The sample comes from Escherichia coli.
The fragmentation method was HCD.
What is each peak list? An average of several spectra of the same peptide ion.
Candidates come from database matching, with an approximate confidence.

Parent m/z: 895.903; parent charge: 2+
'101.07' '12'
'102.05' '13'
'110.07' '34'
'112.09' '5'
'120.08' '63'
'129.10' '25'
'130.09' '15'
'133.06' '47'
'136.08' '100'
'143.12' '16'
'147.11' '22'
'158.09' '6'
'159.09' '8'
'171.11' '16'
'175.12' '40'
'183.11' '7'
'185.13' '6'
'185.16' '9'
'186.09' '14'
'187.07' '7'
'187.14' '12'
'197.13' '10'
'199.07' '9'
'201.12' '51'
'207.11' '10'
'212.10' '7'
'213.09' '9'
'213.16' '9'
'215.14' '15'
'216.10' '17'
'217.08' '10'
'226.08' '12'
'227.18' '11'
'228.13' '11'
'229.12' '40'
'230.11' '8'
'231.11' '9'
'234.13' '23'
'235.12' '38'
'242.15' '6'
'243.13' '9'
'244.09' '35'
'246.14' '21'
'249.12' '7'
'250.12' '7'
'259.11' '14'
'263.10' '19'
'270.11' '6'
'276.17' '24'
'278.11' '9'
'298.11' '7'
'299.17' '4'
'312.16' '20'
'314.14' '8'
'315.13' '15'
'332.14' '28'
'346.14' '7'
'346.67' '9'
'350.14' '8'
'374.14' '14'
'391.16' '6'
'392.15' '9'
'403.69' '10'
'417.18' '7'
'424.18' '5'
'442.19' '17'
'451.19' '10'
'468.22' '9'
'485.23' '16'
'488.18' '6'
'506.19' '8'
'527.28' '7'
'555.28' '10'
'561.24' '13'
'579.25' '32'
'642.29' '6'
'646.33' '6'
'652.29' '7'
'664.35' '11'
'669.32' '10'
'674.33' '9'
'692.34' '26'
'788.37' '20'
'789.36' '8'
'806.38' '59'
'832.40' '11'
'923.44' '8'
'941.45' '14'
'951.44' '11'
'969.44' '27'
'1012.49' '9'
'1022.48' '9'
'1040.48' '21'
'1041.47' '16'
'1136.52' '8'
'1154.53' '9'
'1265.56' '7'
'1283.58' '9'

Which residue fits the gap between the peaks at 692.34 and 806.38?
gap=114.04; residue=asparagine (N); residue mass=114.04

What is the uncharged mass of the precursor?
Applying (m/z − 1.00728) × 2 yields 1789.791 Da.

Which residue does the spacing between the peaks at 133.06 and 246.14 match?
The gap equals 113.08 and corresponds to leucine or isoleucine (L/I), which has a residue mass of 113.08.

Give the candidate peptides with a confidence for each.
HPDTQLNYANEFDLN
Confidence in the match: 0.99
Other possibilities: none in contention

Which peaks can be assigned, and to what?
101.07 Imm-Q, 102.05 Imm-E, 110.07 Imm-H, 120.08 Imm-F, 133.06 y1, 136.08 Imm-Y, 158.09 int. AN-CO, 186.09 int. AN, 199.07 int. DT-H2O, 212.10 int. TQ-H2O, 213.09 int. PD, 216.10 int. NE-CO, 217.08 int. DT, 226.08 int. NE-H2O, 228.13 y2-H2O, 229.12 y2-NH3, 230.11 int. TQ, 235.12 b2, 242.15 int. QL, 244.09 int. NE, 246.14 y2, 250.12 int. NY-CO, 263.10 int. FD, 278.11 int. NY, 314.14 int. PDT, 315.13 int. ANE, 332.14 b3-H2O, 350.14 b3, 374.14 int. EFD-H2O, 391.16 int. NEF, 392.15 int. EFD, 403.69 b7^2, 442.19 int. PDTQ, 451.19 b4, 485.23 b8^2, 506.19 int. NEFD, 555.28 int. PDTQL, 561.24 b5-H2O, 579.25 b5, 642.29 b11^2, 664.35 a6, 669.32 int. PDTQLN, 674.33 b6-H2O, 692.34 b6, 788.37 b7-H2O, 789.36 b7-NH3, 806.38 b7, 941.45 a8, 951.44 b8-H2O, 969.44 b8, 1012.49 a9, 1022.48 b9-H2O, 1040.48 b9, 1041.47 b9 iso1, 1136.52 b10-H2O, 1154.53 b10, 1265.56 b11-H2O, 1283.58 b11